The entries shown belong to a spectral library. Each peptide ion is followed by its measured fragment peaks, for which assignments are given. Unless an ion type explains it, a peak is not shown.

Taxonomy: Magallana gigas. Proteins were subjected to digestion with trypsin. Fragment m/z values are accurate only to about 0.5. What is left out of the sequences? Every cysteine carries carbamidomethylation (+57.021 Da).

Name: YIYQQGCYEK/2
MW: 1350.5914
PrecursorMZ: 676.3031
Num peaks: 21
249.2 346 a2
277.2 202 b2
439.3 77 y3
440.2 106 b3
538.4 999 y8++
568.3 103 b4
599.3 85 y4
656.3 454 y5
657.4 211 y5 isotope
667.5 397 precursor-H2O++
696.3 148 b5
697.3 51 b5 isotope
753.3 63 b6
767.3 82 y6-NH3
784.2 477 y6
785.3 159 y6 isotope
895.4 86 b7-H2O or y7-NH3
912.4 347 y7
1075.4 978 y8
1205.4 92 b9
1206.5 63 b9 isotope
Match probability: 0.99